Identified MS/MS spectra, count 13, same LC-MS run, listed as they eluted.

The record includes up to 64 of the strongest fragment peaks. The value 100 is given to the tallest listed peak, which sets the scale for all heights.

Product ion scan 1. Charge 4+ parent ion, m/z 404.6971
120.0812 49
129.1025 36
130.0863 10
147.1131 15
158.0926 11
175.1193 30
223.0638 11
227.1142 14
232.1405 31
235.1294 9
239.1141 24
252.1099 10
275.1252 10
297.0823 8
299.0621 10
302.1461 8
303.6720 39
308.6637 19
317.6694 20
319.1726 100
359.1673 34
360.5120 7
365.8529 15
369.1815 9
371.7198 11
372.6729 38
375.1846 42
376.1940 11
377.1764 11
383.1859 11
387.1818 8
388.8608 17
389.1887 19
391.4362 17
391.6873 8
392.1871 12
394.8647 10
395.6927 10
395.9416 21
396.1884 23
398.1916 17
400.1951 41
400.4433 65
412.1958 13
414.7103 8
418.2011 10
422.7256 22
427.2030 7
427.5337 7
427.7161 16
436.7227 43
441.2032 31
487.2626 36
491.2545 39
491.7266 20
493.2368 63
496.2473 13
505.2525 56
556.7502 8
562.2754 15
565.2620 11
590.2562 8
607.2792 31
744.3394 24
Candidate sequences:
- SRDKFTHHNSSSGR - 99%
Precursor mass error: -1.1 ppm
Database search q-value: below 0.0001
Observed mass: 1614.759 Da
Peak identities: 120.0812 immonium F, 158.0926 y1-NH3, 175.1193 y1, 227.1142 b2-NH3, 232.1405 y2, 235.1294 b4-H2O^2, 239.1141 internal TH, 252.1099 internal HN, 275.1252 internal HH, 302.1461 y3-NH3, 308.6637 b5-H2O^2, 317.6694 b5^2, 319.1726 y3, 359.1673 b3, 372.6729 y7^2, 375.1846 b9^3, 377.1764 y10^3, 400.1951 parent-H2O^4, 400.4433 parent-NH3^4, 427.7161 b7-H2O^2, 436.7227 b7^2, 441.2032 y8^2, 487.2626 b4, 491.7266 y9^2, 493.2368 y5, 496.2473 b8-H2O^2, 505.2525 b8^2, 556.7502 y10-NH3^2, 562.2754 b9^2, 565.2620 y10^2, 590.2562 y6-NH3, 607.2792 y6, 744.3394 y7

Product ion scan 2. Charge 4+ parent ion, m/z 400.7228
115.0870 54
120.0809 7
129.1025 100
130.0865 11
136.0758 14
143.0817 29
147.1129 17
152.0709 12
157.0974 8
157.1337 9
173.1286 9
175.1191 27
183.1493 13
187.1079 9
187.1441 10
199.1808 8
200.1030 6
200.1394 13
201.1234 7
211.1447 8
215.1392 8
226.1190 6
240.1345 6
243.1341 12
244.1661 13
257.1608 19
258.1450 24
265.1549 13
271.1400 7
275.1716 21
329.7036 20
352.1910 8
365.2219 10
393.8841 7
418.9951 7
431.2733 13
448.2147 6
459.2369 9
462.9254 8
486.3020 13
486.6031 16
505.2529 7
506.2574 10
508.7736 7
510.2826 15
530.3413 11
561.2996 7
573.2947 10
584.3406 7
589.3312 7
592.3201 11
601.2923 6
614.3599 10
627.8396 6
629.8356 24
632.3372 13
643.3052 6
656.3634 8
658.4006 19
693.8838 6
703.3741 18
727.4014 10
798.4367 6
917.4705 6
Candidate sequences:
- AAAKLEVDVANKDQK - 99%
Precursor mass error: -0.4 ppm
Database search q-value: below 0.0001
Observed mass: 1598.862 Da
Peak identities: 115.0870 a2, 129.1025 y1-H2O, 130.0865 y1-NH3, 143.0817 b2, 147.1129 y1, 257.1608 y2-H2O, 258.1450 y2-NH3, 275.1716 y2, 352.1910 y6^2, 459.2369 y8^2, 462.9254 y12^3, 486.6031 y13^3, 508.7736 y9^2, 510.2826 y14^3, 573.2947 y10^2, 584.3406 b6, 629.8356 y11^2, 632.3372 y5, 693.8838 y12^2, 703.3741 y6, 798.4367 b8, 917.4705 y8

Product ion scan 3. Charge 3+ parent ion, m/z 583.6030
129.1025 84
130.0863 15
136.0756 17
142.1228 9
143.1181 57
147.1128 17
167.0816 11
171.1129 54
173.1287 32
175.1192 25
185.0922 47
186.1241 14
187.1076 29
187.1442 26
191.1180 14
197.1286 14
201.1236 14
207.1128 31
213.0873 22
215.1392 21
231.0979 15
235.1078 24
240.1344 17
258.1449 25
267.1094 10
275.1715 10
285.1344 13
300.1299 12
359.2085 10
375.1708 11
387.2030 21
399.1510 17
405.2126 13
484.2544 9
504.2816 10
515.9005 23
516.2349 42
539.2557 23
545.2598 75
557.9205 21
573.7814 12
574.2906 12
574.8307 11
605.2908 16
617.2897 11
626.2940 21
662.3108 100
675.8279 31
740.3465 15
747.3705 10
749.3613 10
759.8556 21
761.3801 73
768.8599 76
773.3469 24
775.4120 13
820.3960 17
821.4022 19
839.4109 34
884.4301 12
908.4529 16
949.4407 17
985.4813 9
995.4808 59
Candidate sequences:
- DPGEVEHTHSTLAC(nem)K - 99%
Precursor mass error: +2.1 ppm
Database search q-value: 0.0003
Observed mass: 1747.787 Da
Peak identities: 129.1025 y1-H2O, 130.0863 y1-NH3, 147.1128 y1, 185.0922 a2, 213.0873 b2, 375.1708 y2, 399.1510 b4, 545.2598 y14^3, 617.2897 y10-H2O^2, 626.2940 y10^2, 675.8279 y11^2, 740.3465 y12^2, 747.3705 y6, 759.8556 y13-H2O^2, 768.8599 y13^2, 884.4301 y7, 985.4813 y8

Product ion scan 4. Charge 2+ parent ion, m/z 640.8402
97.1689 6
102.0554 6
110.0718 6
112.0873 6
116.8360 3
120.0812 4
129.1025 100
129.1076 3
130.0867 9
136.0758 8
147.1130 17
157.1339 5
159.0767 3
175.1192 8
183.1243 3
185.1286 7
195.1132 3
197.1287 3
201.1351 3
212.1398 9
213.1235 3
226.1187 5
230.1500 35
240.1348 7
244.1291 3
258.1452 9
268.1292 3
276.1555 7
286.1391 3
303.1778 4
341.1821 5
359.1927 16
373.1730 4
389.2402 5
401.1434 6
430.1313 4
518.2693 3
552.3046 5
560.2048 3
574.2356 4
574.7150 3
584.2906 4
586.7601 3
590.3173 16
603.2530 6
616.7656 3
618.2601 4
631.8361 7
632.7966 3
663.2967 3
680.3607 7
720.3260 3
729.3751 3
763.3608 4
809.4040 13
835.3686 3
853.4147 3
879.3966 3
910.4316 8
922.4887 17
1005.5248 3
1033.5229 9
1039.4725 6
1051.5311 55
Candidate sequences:
- TKELEQYLEK - 99%
Precursor mass error: -0.1 ppm
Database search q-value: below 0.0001
Observed mass: 1279.666 Da
Peak identities: 102.0554 immonium E, 129.1025 y1-H2O, 130.0867 y1-NH3, 136.0758 immonium Y, 147.1130 y1, 212.1398 b2-H2O, 213.1235 b2-NH3, 230.1500 b2, 258.1452 y2-H2O, 276.1555 y2, 341.1821 b3-H2O, 359.1927 b3, 389.2402 y3, 552.3046 y4, 584.2906 b5-NH3, 590.3173 y9^2, 631.8361 parent-H2O^2, 680.3607 y5, 729.3751 b6, 809.4040 y6, 922.4887 y7, 1005.5248 b8, 1033.5229 y8-H2O, 1051.5311 y8
Another precursor seems to contribute: DKEFWEATEK/2 at m/z 641.80, with 244.1291 b2, 373.1730 b3, 763.3608 y6, 910.4316 y7, 1039.4725 y8

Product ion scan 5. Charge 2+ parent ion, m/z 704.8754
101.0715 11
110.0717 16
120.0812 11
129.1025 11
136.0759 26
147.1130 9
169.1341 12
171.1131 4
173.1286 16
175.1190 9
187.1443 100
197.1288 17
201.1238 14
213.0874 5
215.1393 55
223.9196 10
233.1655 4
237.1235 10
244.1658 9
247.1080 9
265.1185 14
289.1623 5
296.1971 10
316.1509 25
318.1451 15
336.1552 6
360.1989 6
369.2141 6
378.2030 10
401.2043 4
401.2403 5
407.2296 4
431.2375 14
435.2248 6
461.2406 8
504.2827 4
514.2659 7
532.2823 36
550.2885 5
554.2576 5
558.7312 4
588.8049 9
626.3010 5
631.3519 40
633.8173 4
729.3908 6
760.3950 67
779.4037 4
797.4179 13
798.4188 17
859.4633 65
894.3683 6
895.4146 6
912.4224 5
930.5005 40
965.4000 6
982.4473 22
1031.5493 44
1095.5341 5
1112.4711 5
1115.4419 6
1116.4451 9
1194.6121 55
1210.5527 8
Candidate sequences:
- TIYTAVEVTAANR - 99%
Precursor mass error: +0.3 ppm
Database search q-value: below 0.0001
Observed mass: 1407.736 Da
Peak identities: 136.0759 immonium Y, 171.1131 internal AV, 175.1190 y1, 187.1443 a2, 197.1288 b2-H2O, 215.1393 b2, 237.1235 internal YT-CO, 247.1080 internal YT-H2O, 265.1185 internal YT, 289.1623 y2, 318.1451 internal YTA-H2O, 336.1552 internal YTA, 360.1989 y3, 378.2030 b3, 401.2043 internal TAVE, 431.2375 y4, 435.2248 internal YTAV, 461.2406 b4-H2O, 532.2823 y5, 550.2885 b5, 588.8049 y11-H2O^2, 631.3519 y6, 760.3950 y7, 859.4633 y8, 930.5005 y9, 1031.5493 y10, 1194.6121 y11
Another precursor seems to contribute: SLDISGDYDQVAK/2 at m/z 705.84, with 147.1130 y1, 201.1238 b2, 316.1509 b3, 895.4146 y8, 982.4473 y9, 1095.5341 y10, 1210.5527 y11

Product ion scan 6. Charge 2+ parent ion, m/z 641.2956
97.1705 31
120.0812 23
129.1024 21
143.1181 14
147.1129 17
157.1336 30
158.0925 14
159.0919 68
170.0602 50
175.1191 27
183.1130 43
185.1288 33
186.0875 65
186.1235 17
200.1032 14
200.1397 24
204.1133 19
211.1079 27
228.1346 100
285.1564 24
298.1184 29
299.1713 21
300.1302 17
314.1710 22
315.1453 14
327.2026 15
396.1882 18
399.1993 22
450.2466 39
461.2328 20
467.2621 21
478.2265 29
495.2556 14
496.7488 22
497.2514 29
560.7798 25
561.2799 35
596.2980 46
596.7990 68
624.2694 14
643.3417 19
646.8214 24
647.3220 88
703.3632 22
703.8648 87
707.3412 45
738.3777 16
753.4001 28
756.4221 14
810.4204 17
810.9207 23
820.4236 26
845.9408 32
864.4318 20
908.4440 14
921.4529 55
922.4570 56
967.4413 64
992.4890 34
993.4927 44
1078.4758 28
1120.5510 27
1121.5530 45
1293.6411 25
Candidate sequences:
- WQGGDFITSDR - 90%
Precursor mass error: -1.5 ppm
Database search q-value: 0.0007
Observed mass: 1280.577 Da
Peak identities: 120.0812 immonium F, 158.0925 y1-NH3, 159.0919 immonium W, 175.1191 y1, 298.1184 b2-NH3, 315.1453 b2, 478.2265 y4, 738.3777 y6, 967.4413 y9, 1078.4758 y10-NH3

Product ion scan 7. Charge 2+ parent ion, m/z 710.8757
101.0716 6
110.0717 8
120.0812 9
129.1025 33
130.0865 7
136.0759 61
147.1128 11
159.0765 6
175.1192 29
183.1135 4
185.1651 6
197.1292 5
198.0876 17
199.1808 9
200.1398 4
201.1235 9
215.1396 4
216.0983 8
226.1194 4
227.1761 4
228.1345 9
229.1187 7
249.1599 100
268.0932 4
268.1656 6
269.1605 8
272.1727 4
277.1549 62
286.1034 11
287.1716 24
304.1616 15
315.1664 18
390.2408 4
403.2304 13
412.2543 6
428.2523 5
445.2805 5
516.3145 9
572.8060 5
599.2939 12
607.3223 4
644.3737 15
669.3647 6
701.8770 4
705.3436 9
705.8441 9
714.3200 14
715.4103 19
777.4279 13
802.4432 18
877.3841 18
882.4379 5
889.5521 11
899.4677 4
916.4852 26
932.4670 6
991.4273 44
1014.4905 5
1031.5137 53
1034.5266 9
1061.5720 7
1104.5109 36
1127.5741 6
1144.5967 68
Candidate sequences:
- YLLDNSAQLVER - 99%
Precursor mass error: +0.7 ppm
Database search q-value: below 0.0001
Observed mass: 1419.737 Da
Peak identities: 101.0716 immonium Q, 136.0759 immonium Y, 159.0765 internal SA, 175.1192 y1, 199.1808 internal LL-CO, 201.1235 internal LD-CO, 227.1761 internal LL, 229.1187 internal LD, 249.1599 a2, 277.1549 b2, 304.1616 y2, 390.2408 b3, 403.2304 y3, 412.2543 internal AQLV, 516.3145 y4, 572.8060 y10^2, 644.3737 y5, 701.8770 parent-H2O^2, 715.4103 y6, 802.4432 y7, 899.4677 y8-NH3, 916.4852 y8, 1014.4905 y9-NH3, 1031.5137 y9, 1127.5741 y10-NH3, 1144.5967 y10

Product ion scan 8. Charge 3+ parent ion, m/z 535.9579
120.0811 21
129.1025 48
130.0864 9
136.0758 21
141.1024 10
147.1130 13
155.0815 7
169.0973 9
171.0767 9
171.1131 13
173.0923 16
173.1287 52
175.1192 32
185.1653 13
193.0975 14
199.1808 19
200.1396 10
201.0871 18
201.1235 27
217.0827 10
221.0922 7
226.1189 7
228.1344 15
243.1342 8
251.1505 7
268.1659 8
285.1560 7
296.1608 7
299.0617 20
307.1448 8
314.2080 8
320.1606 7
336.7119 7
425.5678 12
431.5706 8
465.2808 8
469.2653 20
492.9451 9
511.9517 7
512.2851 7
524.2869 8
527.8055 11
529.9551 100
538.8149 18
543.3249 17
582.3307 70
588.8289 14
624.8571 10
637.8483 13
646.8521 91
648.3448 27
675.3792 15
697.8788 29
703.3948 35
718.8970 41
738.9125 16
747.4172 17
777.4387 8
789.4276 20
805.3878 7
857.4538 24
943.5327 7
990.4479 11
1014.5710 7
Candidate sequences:
- EAIESFKELLRDR - 99%
Precursor mass error: -0.2 ppm
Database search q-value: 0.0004
Observed mass: 1604.852 Da
Peak identities: 120.0811 immonium F, 173.0923 a2, 175.1192 y1, 201.0871 b2, 296.1608 b3-H2O, 336.7119 y5^2, 431.5706 y10^3, 465.2808 y7^2, 469.2653 y11^3, 492.9451 y12^3, 529.9551 parent-H2O^3, 538.8149 y8^2, 582.3307 y9^2, 637.8483 y10-H2O^2, 646.8521 y10^2, 703.3948 y11^2, 738.9125 y12^2

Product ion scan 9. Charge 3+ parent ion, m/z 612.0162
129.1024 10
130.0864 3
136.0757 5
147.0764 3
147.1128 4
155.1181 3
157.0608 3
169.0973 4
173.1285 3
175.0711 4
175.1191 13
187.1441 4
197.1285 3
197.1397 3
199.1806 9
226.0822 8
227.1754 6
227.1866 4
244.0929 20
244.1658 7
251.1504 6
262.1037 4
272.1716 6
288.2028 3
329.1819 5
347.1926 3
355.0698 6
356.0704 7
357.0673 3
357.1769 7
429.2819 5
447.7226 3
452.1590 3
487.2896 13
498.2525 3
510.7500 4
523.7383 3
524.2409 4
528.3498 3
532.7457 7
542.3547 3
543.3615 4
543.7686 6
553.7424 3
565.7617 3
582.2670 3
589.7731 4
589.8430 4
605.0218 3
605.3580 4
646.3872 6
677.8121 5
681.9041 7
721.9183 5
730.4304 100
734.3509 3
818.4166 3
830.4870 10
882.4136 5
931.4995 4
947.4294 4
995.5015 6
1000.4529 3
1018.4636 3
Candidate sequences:
- SSSIPALTGFGFKPIRR - 90%
Precursor mass error: +0.4 ppm
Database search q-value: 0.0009
Observed mass: 1833.027 Da
Peak identities: 147.0764 a2, 157.0608 b2-H2O, 169.0973 internal PA, 175.0711 b2, 175.1191 y1, 244.0929 b3-H2O, 262.1037 b3, 357.1769 b4-H2O, 589.8430 y10^2, 646.3872 y11^2, 681.9041 y12^2, 721.9183 y13-NH3^2, 730.4304 y13^2, 830.4870 y15^2

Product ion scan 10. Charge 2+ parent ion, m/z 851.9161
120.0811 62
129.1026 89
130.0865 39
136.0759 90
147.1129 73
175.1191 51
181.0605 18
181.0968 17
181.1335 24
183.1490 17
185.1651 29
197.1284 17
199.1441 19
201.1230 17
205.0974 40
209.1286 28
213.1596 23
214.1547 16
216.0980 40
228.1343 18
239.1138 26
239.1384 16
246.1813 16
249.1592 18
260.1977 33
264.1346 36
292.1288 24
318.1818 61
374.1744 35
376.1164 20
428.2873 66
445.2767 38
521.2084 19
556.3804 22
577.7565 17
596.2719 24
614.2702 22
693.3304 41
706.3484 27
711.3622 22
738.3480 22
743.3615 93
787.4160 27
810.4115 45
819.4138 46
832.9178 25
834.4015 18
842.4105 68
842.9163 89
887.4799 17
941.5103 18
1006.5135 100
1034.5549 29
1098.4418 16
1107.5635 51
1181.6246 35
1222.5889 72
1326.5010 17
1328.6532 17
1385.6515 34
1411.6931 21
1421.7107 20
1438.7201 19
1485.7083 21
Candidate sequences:
- FGLYDTPC(nem)HVGQIK - 99%
Precursor mass error: -0.5 ppm
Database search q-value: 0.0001
Observed mass: 1701.818 Da
Peak identities: 120.0811 immonium F, 129.1026 y1-H2O, 130.0865 y1-NH3, 136.0759 immonium Y, 147.1129 y1, 205.0974 b2, 260.1977 y2, 318.1818 b3, 445.2767 y4, 596.2719 b5, 693.3304 y11^2, 842.9163 parent-H2O^2, 1006.5135 y8, 1107.5635 y9, 1222.5889 y10, 1385.6515 y11

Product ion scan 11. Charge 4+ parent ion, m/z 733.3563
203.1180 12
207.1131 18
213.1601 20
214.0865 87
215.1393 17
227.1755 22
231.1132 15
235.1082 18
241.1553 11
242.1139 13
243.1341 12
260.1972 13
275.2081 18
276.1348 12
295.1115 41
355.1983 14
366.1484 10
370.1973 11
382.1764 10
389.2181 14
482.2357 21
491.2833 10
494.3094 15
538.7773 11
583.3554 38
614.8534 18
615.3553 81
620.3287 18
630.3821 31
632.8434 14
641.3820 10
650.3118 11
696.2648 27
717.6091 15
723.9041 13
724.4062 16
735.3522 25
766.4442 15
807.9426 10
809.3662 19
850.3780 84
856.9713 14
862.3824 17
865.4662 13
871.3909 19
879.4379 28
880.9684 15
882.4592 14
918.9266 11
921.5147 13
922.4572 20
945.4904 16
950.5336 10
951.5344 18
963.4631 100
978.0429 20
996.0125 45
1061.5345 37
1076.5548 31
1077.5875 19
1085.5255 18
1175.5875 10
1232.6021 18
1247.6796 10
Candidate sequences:
- FM(ox)ATNDLMTELQKDSIILDDESEKK - 99%
Precursor mass error: +0.8 ppm
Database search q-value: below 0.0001
Observed mass: 2929.396 Da
Peak identities: 215.1393 internal EL-CO, 227.1755 internal II, 231.1132 b2-CH4SO, 243.1341 internal EL, 275.2081 y2, 295.1115 b2, 366.1484 b3, 482.2357 y8^2, 491.2833 y4, 538.7773 y9^2, 620.3287 y5, 696.2648 b6, 735.3522 y6, 850.3780 y7, 862.3824 b15-H2O^2, 871.3909 b15^2, 879.4379 y23^3, 880.9684 y15^2, 918.9266 b16-H2O^2, 945.4904 y16^2, 963.4631 y8, 996.0125 y17^2, 1061.5345 y18^2, 1076.5548 y9, 1175.5875 y20^2, 1232.6021 y21^2

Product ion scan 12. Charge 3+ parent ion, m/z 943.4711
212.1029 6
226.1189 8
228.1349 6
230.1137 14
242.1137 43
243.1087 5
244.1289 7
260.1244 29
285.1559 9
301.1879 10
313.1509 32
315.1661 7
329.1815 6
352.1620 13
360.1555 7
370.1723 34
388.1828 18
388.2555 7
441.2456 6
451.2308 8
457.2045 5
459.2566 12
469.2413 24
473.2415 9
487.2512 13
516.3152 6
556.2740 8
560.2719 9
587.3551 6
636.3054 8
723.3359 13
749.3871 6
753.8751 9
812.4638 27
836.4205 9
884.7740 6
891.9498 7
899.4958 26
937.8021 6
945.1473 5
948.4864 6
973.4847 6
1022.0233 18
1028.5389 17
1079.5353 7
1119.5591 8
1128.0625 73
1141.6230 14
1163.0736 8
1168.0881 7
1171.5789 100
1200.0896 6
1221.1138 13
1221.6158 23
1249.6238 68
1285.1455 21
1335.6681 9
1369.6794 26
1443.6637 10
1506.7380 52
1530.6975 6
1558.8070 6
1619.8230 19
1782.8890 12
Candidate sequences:
- SATAGVSPDFLYIHC(nem)LESPQAQQLK - 99%
Precursor mass error: +2.3 ppm
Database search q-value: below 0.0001
Observed mass: 2827.391 Da
Peak identities: 212.1029 internal TAG-H2O, 226.1189 internal PQ, 228.1349 internal AGV, 230.1137 internal TAG, 242.1137 b3-H2O, 244.1289 internal ATA, 260.1244 b3, 313.1509 b4-H2O, 315.1661 internal AGVS, 329.1815 internal TAGV, 360.1555 internal PDF, 370.1723 b5-H2O, 388.1828 b5, 388.2555 y3, 441.2456 y8-H2O^2, 459.2566 a6, 469.2413 b6-H2O, 473.2415 internal PDFL, 487.2512 b6, 516.3152 y4, 556.2740 b7-H2O, 587.3551 y5, 636.3054 internal PDFLY, 749.3871 internal PDFLYI, 753.8751 y12^2, 812.4638 y7, 891.9498 y14^2, 899.4958 y8, 937.8021 parent-NH3^3, 948.4864 y15^2, 1022.0233 y16^2, 1028.5389 y9, 1079.5353 y17^2, 1119.5591 y18-NH3^2, 1128.0625 y18^2, 1141.6230 y10, 1163.0736 y19-NH3^2, 1171.5789 y19^2, 1221.1138 y20^2, 1221.6158 y20^2 M+1, 1249.6238 y21^2, 1285.1455 y22^2, 1335.6681 y23^2, 1369.6794 y11, 1506.7380 y12, 1619.8230 y13, 1782.8890 y14

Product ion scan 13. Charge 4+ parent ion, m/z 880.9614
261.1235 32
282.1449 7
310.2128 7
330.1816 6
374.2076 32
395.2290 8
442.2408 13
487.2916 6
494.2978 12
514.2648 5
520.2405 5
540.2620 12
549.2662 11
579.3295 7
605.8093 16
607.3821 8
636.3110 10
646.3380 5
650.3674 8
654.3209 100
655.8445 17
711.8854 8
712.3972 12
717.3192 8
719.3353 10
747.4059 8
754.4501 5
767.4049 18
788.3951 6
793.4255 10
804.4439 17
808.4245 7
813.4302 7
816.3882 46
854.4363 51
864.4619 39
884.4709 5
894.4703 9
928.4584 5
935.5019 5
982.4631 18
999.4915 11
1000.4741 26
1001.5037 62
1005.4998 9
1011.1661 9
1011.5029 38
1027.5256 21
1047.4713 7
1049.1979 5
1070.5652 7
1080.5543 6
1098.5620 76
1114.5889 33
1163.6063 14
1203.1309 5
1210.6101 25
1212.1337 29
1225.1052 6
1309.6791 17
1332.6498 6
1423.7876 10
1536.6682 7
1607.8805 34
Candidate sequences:
- GFFKVDVAYAPPSGYTNVPSPIVLFSIPDGHTK - 90%
Precursor mass error: +2.5 ppm
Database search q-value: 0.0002
Observed mass: 3519.816 Da
Peak identities: 282.1449 internal PPS, 310.2128 internal PIV, 395.2290 internal PSPI, 442.2408 y4, 494.2978 internal PSPIV, 514.2648 b9^2, 579.3295 b5, 607.3821 internal PSPIVL, 636.3110 y6-H2O, 654.3209 y6, 712.3972 y13^2, 747.4059 y14-NH3^2, 767.4049 y7, 793.4255 b7, 804.4439 y15^2, 808.4245 y23^3, 854.4363 y8, 864.4619 b8, 1001.5037 y9, 1027.5256 b9, 1070.5652 a10, 1080.5543 b10-H2O, 1098.5620 b10, 1114.5889 y10, 1163.6063 y22^2, 1203.1309 y23-H2O^2, 1212.1337 y23^2, 1423.7876 y13, 1607.8805 y15

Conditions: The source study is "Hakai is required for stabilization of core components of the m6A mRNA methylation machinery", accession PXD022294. Sample source (organism): Drosophila melanogaster. The protease here was trypsin. Instrument = Q Exactive Plus; fragmentation = HCD.